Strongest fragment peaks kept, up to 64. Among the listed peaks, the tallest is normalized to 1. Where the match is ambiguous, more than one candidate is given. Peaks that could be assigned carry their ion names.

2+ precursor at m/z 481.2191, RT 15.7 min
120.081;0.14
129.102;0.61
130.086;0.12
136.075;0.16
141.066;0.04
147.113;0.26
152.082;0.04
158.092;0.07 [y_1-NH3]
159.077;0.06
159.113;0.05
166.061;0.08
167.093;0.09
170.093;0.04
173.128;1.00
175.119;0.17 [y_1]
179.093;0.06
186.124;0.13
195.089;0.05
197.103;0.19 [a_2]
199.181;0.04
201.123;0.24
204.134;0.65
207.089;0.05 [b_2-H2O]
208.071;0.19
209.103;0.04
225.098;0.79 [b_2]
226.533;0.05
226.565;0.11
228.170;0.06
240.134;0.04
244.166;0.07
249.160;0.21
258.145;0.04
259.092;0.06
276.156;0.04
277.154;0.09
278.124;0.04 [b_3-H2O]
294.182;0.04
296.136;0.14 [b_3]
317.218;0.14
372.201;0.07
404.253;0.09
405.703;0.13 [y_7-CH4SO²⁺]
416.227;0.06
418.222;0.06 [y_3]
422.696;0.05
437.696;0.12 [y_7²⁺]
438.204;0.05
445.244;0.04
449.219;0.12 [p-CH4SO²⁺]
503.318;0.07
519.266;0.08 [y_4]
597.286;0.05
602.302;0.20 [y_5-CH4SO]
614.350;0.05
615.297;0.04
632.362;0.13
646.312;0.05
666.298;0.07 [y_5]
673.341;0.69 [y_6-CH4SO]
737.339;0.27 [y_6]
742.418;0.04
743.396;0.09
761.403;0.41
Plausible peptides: {"SHAM[+15.9949]TGWR": 0.99}
Precursor mass error: +0.1 ppm | Intensity explained: 34% | Backbone bonds with an ion: 6 of 7 | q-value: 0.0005 | From protein: Aspartate/tyrosine/aromatic aminotransferase (Ferpe_1083, H9UCE5) | Location: 232-239 | Residues the ladder does not order: G6-W7
Another precursor seems to contribute: SLEEVKEK (2+, m/z 481.26): y_1 147.113, b_2 201.123, y_2 276.156, y_3 404.253, y_4 503.318, y_5 632.362, y_6 761.403

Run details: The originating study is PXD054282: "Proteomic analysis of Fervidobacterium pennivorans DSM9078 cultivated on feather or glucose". Sample: Fervidobacterium pennivorans DSM 9078. Recorded for this sample: strain: DSM 9078; genome: CP003260. Cleavage enzyme: trypsin. Note that the instrument was Orbitrap Exploris 480.